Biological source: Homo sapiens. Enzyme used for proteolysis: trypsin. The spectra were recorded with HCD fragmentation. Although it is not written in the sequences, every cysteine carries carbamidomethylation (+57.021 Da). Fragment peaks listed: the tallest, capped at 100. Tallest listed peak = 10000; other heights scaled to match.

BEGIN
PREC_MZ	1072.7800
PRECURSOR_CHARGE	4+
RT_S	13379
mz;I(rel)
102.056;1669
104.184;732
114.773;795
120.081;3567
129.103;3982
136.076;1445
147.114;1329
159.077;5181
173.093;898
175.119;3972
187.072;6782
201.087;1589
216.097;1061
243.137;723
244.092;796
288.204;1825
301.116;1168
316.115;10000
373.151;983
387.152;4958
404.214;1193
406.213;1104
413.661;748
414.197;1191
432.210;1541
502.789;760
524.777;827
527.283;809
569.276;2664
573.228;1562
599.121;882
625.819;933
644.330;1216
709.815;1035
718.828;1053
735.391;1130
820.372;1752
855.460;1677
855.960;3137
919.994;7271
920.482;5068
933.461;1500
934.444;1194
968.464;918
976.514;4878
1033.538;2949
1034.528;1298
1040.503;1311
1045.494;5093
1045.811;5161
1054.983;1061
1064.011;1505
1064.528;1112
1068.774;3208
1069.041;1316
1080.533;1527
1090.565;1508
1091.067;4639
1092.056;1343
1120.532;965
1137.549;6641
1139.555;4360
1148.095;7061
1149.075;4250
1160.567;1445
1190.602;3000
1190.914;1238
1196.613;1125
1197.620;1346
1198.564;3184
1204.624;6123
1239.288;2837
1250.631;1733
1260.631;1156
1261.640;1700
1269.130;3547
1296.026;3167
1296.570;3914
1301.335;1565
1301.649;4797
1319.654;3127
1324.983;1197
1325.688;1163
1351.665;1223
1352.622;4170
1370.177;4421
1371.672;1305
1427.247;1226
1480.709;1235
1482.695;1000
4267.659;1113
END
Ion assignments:
175.12 → y1 +R
855.46 → y14^2
919.99 → y15^2 +E
976.51 → y16^2 +I
1033.54 → y17^2 +N
1090.57 → y18^2 +N
1148.10 → y19^2 +D
1204.62 → y20^2 +I
1269.13 → y21^2 +E
1319.65 → y22^2 +T
1370.18 → y23^2 +T
1239.29 → y31^3
1301.34 → y32^3 +W
1324.98 → y33^3 +A
187.07 → b2 +DA
316.12 → b3 +E
387.15 → b4 +A
573.23 → b5 +W
718.83 → b12^2
1054.98 → b18^2
1139.56 → y19-17^2
1260.63 → y21-17^2
709.82 → b12-18^2
159.08 → a2
173.09 → internal-AE-28
201.09 → internal-AE
102.06 → imm E
120.08 → imm F
136.08 → imm Y
855.96 → y14^2 isotope
Candidate peptides:
1. DAEAWFN(+0.98)EKSKELTTEIDNNIEQISSYKSEITELRR: 75%
2. DAEAWFNEKSKELTTEIDNNIEQISSYKSEITELRR with an M+1 precursor: 15%
Organism: Homo sapiens; Measured neutral mass: 4287.091 Da